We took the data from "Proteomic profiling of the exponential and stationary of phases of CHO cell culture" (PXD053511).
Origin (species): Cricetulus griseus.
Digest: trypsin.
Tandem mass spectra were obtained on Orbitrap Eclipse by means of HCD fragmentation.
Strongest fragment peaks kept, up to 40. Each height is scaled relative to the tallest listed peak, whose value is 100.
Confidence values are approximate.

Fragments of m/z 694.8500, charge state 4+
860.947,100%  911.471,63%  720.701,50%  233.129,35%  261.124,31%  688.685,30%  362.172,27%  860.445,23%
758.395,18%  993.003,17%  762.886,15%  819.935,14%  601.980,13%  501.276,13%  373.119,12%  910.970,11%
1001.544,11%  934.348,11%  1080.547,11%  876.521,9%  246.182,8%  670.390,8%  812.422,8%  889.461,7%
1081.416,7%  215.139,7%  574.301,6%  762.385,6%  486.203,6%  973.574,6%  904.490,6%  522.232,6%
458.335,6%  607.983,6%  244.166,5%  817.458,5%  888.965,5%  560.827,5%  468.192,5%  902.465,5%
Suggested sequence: EC(cam)TLLPDTAHPDAAFQLTHAAQQLK, probability 0.60
Ions assigned: b3-H2O at 373.12; b4-H2O at 486.20; y20^3+ at 720.70; y21^3+ at 758.40; y14-NH3^2+ at 762.89; y15^2+ at 819.94; y20^2+ at 1080.55
Likely also present: APDMSSSEEFPSFGAQVAPK (3+), giving y2 at 244.17; y7 at 670.39; y8 at 817.46; y9 at 904.49; b9 at 934.35; y10 at 1001.54; b10 at 1081.42